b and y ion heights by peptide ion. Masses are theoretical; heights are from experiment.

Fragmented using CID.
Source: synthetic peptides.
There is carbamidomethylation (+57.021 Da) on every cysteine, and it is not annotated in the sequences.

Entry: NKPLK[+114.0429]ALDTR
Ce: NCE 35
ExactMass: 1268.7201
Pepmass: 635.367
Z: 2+
peak_list:
  - [243.145, 9, "b2"]
  - [276.167, 64, "y2"]
  - [391.194, 4, "y3"]
  - [453.282, 4, "b4"]
  - [465.772, 1, "y7++"]
  - [504.278, 7, "y4"]
  - [514.298, 39, "y8++"]
  - [548.311, 2, "b9++"]
  - [575.315, 11, "y5"]
  - [578.346, 23, "y9++"]
  - [695.420, 6, "b5"]
  - [766.457, 3, "b6"]
  - [817.453, 7, "y6"]
  - [879.541, 4, "b7"]
  - [930.537, 3, "y7"]
  - [994.568, 66, "b8"]
  - [1027.589, 100, "y8"]
  - [1095.616, 1, "b9"]

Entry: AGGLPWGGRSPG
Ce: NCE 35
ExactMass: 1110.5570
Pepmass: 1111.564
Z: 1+
peak_list:
  - [416.225, 2, "y4"]
  - [530.268, 3, "y6"]
  - [582.303, 4, "b6"]
  - [639.325, 4, "b7"]
  - [696.346, 2, "b8"]
  - [813.400, 16, "y8"]
  - [852.448, 56, "b9"]
  - [926.484, 4, "y9"]
  - [939.480, 100, "b10"]
  - [983.506, 12, "y10"]
  - [1036.532, 11, "b11"]
  - [1040.527, 2, "y11"]

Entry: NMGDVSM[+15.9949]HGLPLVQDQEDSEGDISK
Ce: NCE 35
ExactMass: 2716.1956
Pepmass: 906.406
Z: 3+
peak_list:
  - [347.229, 3, "y3"]
  - [368.180, 2, "y7++"]
  - [418.139, 3, "b4"]
  - [425.693, 1, "y8++"]
  - [462.256, 2, "y4"]
  - [473.181, 1, "b9++"]
  - [490.214, 1, "y9++"]
  - [517.208, 2, "b5"]
  - [519.277, 7, "y5"]
  - [529.723, 1, "b10++"]
  - [554.244, 2, "y10++"]
  - [578.250, 3, "b11++"]
  - [604.240, 1, "b6"]
  - [611.757, 2, "y11++"]
  - [634.792, 11, "b12++"]
  - [648.320, 5, "y6"]
  - [675.786, 12, "y12++"]
  - [684.326, 25, "b13++"]
  - [725.321, 15, "y13++"]
  - [735.352, 9, "y7"]
  - [748.355, 16, "b14++"]
  - [781.863, 3, "y14++"]
  - [805.869, 10, "b15++"]
  - [830.389, 100, "y15++"]
  - [850.379, 13, "y8"]
  - [869.898, 19, "b16++"]
  - [886.931, 6, "y16++"]
  - [888.334, 58, "b8"]
  - [934.419, 8, "b17++"]
  - [945.355, 2, "b9"]
  - [979.421, 9, "y9"]
  - [983.971, 6, "y18++"]
  - [991.933, 2, "b18++"]
  - [1035.449, 8, "b19++"]
  - [1058.439, 60, "b10"]
  - [1099.970, 13, "b20++"]
  - [1101.005, 17, "y20++"]
  - [1107.480, 8, "y10"]
  - [1150.539, 8, "y21++"]
  - [1155.492, 2, "b11"]
  - [1185.994, 7, "b22++"]
  - [1222.507, 24, "y11"]
  - [1236.563, 35, "y23++"]
  - [1242.536, 18, "b23++"]
  - [1268.576, 11, "b12"]
  - [1286.052, 4, "b24++"]
  - [1302.084, 3, "y24++"]
  - [1350.566, 13, "y12"]
  - [1367.645, 9, "b13"]
  - [1449.634, 6, "y13"]
  - [1495.703, 3, "b14"]
  - [1562.718, 1, "y14"]
  - [1659.771, 2, "y15"]

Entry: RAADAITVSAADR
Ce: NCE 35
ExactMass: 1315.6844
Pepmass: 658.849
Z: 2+
peak_list:
  - [228.146, 3, "b2"]
  - [290.146, 2, "y2"]
  - [299.183, 4, "b3"]
  - [299.669, 2, "b6++"]
  - [309.664, 2, "y6++"]
  - [350.193, 2, "b7++"]
  - [360.188, 2, "y7++"]
  - [361.183, 2, "y3"]
  - [399.727, 4, "b8++"]
  - [414.210, 73, "b4"]
  - [432.220, 6, "y4"]
  - [443.243, 2, "b9++"]
  - [452.248, 2, "y9++"]
  - [485.247, 8, "b5"]
  - [509.762, 2, "y10++"]
  - [514.280, 2, "b11++"]
  - [519.252, 7, "y5"]
  - [545.280, 6, "y11++"]
  - [571.794, 3, "b12++"]
  - [580.799, 4, "y12++"]
  - [598.331, 11, "b6"]
  - [618.321, 9, "y6"]
  - [699.378, 5, "b7"]
  - [719.368, 8, "y7"]
  - [798.447, 9, "b8"]
  - [832.452, 6, "y8"]
  - [885.479, 7, "b9"]
  - [903.489, 100, "y9"]
  - [956.516, 7, "b10"]
  - [1018.516, 3, "y10"]
  - [1027.553, 5, "b11"]
  - [1089.553, 5, "y11"]
  - [1142.580, 51, "b12"]
  - [1160.591, 10, "y12"]

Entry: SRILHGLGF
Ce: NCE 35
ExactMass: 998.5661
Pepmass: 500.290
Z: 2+
peak_list:
  - [166.086, 7, "y1"]
  - [223.108, 25, "y2"]
  - [244.140, 4, "b2"]
  - [304.187, 18, "b5++"]
  - [332.698, 99, "b6++"]
  - [336.192, 3, "y3"]
  - [357.224, 4, "b3"]
  - [378.724, 2, "y7++"]
  - [389.240, 92, "b7++"]
  - [393.213, 11, "y4"]
  - [417.751, 100, "b8++"]
  - [470.309, 33, "b4"]
  - [530.272, 21, "y5"]
  - [607.367, 70, "b5"]
  - [643.356, 3, "y6"]
  - [664.389, 25, "b6"]
  - [756.440, 3, "y7"]
  - [777.473, 9, "b7"]
  - [834.494, 5, "b8"]

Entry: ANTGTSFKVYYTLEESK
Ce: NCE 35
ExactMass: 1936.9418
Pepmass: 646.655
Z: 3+
peak_list:
  - [234.145, 6, "y2"]
  - [287.135, 6, "b3"]
  - [353.685, 3, "y6++"]
  - [363.187, 10, "y3"]
  - [435.216, 16, "y7++"]
  - [445.204, 16, "b5"]
  - [453.738, 6, "b9++"]
  - [492.230, 32, "y4"]
  - [516.748, 19, "y8++"]
  - [532.236, 3, "b6"]
  - [535.269, 19, "b10++"]
  - [566.282, 6, "y9++"]
  - [605.314, 29, "y5"]
  - [616.801, 35, "b11++"]
  - [630.330, 16, "y10++"]
  - [667.325, 3, "b12++"]
  - [679.305, 3, "b7"]
  - [703.864, 6, "y11++"]
  - [706.362, 48, "y6"]
  - [723.867, 13, "b13++"]
  - [747.380, 26, "y12++"]
  - [788.388, 6, "b14++"]
  - [797.904, 6, "y13++"]
  - [807.400, 3, "b8"]
  - [826.414, 58, "y14++"]
  - [852.909, 10, "b15++"]
  - [869.425, 61, "y7"]
  - [876.938, 100, "y15++"]
  - [896.425, 48, "b16++"]
  - [906.468, 13, "b9"]
  - [1032.488, 16, "y8"]
  - [1069.531, 6, "b10"]

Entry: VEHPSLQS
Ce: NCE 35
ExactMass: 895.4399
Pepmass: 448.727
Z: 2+
peak_list:
  - [229.118, 2, "b2"]
  - [234.108, 2, "y2"]
  - [347.193, 2, "y3"]
  - [366.177, 8, "b3"]
  - [396.206, 100, "b7++"]
  - [434.225, 2, "y4"]
  - [531.277, 6, "y5"]
  - [663.346, 7, "b6"]
  - [668.336, 1, "y6"]
  - [791.405, 16, "b7"]

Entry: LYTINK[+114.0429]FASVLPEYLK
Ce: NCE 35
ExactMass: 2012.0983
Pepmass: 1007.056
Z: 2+
peak_list:
  - [378.202, 4, "b3"]
  - [423.260, 9, "y3"]
  - [491.286, 1, "b4"]
  - [552.303, 3, "y4"]
  - [605.329, 2, "b5"]
  - [649.356, 100, "y5"]
  - [704.895, 2, "y11++"]
  - [762.440, 75, "y6"]
  - [795.930, 1, "b13++"]
  - [818.459, 6, "y13++"]
  - [847.467, 16, "b6"]
  - [861.508, 15, "y7"]
  - [868.983, 10, "y14++"]
  - [877.462, 2, "b14++"]
  - [934.004, 1, "b15++"]
  - [948.540, 38, "y8"]
  - [950.514, 19, "y15++"]
  - [994.536, 6, "b7"]
  - [1019.577, 28, "y9"]
  - [1065.573, 12, "b8"]
  - [1152.605, 5, "b9"]
  - [1166.646, 47, "y10"]
  - [1251.673, 23, "b10"]
  - [1364.757, 35, "b11"]
  - [1408.783, 12, "y11"]
  - [1522.826, 17, "y12"]
  - [1590.853, 3, "b13"]
  - [1635.911, 2, "y13"]
  - [1736.958, 2, "y14"]
  - [1753.916, 2, "b14"]
  - [1867.000, 2, "b15"]

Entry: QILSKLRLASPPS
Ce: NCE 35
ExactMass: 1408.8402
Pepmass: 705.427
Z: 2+
peak_list:
  - [203.103, 6, "y2"]
  - [242.150, 5, "b2"]
  - [300.155, 62, "y3"]
  - [355.234, 3, "b3"]
  - [387.187, 13, "y4"]
  - [442.266, 4, "b4"]
  - [458.225, 2, "y5"]
  - [476.819, 2, "b8++"]
  - [484.798, 2, "y9++"]
  - [512.337, 7, "b9++"]
  - [528.314, 6, "y10++"]
  - [555.853, 4, "b10++"]
  - [570.361, 7, "b5"]
  - [571.309, 5, "y6"]
  - [584.856, 5, "y11++"]
  - [604.380, 26, "b11++"]
  - [641.398, 3, "y12++"]
  - [652.906, 45, "b12++"]
  - [683.445, 14, "b6"]
  - [727.410, 22, "y7"]
  - [839.546, 16, "b7"]
  - [840.494, 30, "y8"]
  - [952.630, 8, "b8"]
  - [968.589, 12, "y9"]
  - [1023.667, 49, "b9"]
  - [1055.621, 24, "y10"]
  - [1110.699, 100, "b10"]
  - [1168.705, 2, "y11"]
  - [1207.752, 4, "b11"]

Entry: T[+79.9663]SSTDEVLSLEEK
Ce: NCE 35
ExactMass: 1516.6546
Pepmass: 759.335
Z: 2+
peak_list:
  - [269.053, 2, "b2"]
  - [276.155, 4, "y2"]
  - [356.085, 2, "b3"]
  - [359.703, 5, "y6++"]
  - [405.198, 11, "y3"]
  - [409.237, 3, "y7++"]
  - [457.133, 6, "b4"]
  - [473.758, 3, "y8++"]
  - [518.282, 16, "y4"]
  - [531.272, 4, "y9++"]
  - [572.160, 3, "b5"]
  - [581.796, 2, "y10++"]
  - [605.314, 48, "y5"]
  - [625.312, 7, "y11++"]
  - [701.203, 100, "b6"]
  - [718.398, 26, "y6"]
  - [800.271, 5, "b7"]
  - [817.467, 10, "y7"]
  - [913.355, 5, "b8"]
  - [946.509, 4, "y8"]
  - [1000.387, 4, "b9"]
  - [1061.536, 5, "y9"]
  - [1113.471, 3, "b10"]
  - [1162.584, 4, "y10"]
  - [1242.514, 3, "b11"]
  - [1249.616, 3, "y11"]
  - [1371.556, 3, "b12"]

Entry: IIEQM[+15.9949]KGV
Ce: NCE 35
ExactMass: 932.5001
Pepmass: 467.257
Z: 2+
peak_list:
  - [175.108, 3, "y2"]
  - [227.175, 31, "b2"]
  - [303.203, 4, "y3"]
  - [354.173, 8, "y6++"]
  - [356.218, 6, "b3"]
  - [380.207, 3, "b6++"]
  - [408.718, 20, "b7++"]
  - [410.715, 11, "y7++"]
  - [450.238, 11, "y4"]
  - [484.277, 2, "b4"]
  - [578.297, 13, "y5"]
  - [631.312, 3, "b5"]
  - [707.339, 100, "y6"]
  - [759.407, 5, "b6"]
  - [816.428, 5, "b7"]
  - [820.423, 7, "y7"]